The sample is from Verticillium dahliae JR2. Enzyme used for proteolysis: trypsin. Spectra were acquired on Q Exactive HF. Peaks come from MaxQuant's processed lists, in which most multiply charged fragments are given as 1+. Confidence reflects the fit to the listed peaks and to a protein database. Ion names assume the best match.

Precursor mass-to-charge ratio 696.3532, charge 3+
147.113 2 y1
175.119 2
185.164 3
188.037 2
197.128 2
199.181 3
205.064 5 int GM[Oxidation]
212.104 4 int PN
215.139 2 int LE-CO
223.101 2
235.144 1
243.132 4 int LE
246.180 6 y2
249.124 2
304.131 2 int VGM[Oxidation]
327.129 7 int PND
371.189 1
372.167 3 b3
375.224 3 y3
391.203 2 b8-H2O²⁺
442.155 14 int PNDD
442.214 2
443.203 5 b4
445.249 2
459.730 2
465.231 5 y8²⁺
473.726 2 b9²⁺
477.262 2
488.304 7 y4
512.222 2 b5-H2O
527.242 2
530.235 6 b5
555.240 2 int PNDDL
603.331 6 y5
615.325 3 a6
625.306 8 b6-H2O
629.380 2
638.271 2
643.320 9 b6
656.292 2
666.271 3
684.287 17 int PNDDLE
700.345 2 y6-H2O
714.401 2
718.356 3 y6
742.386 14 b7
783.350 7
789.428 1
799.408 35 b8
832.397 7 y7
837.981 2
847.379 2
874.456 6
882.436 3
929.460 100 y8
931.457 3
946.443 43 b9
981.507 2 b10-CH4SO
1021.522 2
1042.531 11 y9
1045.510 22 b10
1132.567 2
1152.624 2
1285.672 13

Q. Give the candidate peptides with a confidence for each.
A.
1. SFHASLVGM[Oxidation]VLPNDDLEVK - 0.99

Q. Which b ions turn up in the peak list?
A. b3, b4, b5, b6, b7, b8, b9 and b10.

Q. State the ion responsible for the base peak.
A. At m/z 929.460: y8, corresponding to the last 8 residues (PNDDLEVK), charge 1+.